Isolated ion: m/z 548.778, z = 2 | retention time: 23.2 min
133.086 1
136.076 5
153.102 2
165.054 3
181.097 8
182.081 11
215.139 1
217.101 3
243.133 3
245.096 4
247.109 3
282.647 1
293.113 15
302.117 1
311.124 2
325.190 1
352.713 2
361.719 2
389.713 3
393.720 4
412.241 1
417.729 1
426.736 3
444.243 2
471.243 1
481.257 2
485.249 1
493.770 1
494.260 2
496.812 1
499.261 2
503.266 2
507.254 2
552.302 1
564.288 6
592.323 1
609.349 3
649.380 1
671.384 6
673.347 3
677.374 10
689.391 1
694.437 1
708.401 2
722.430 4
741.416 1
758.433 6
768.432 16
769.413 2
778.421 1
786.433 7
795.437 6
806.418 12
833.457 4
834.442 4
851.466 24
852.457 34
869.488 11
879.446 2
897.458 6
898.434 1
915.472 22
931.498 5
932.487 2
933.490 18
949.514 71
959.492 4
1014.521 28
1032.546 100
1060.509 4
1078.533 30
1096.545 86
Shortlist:
1) M[Oxidation]PGSRKLEY (confident, 99%)
Elemental formula: C47H77N13O15S
Calculated monoisotopic mass: 1095.5383 Da
Taxon: Homo sapiens
Neutral mass: 1095.541 Da
Explained peaks: 136.076 -> Imm-Y | 181.097 -> b2-CH4SO+ | 182.081 -> y1+ | 217.101 -> a2+ | 245.096 -> b2+ | 293.113 -> y2-H2O+ | 302.117 -> b3+ | 311.124 -> y2+ | 389.713 -> y6-NH3++ | 393.720 -> b7++ | 417.729 -> y7-H2O++ | 426.736 -> y7++ | 552.302 -> y4+ | 609.349 -> b6-CH4SO+ | 673.347 -> b6+ | 708.401 -> y5+ | 722.430 -> b7-CH4SO+ | 758.433 -> a7+ | 786.433 -> b7+ | 795.437 -> y6+ | 834.442 -> y7-H2O+ | 852.457 -> y7+ | 897.458 -> b8-H2O+ | 915.472 -> b8+ | 931.498 -> y8-H2O+ | 932.487 -> y8-NH3+ | 949.514 -> y8+ | 1096.545 -> parent+

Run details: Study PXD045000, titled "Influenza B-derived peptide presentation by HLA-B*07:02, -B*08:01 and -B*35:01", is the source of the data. Organism of origin: Homo sapiens. Conditions of this sample: strain: C1R.B*35:01; material: B-lymphoblastoid cells; genotype: transfected with HLA-B*35:01; treatment: uninfected; extract: HLA class I peptides immunopurified with W6/32 antibody; fraction: pool 3. The peptides went into the measurement without being digested by a protease. Spectra from Q Exactive.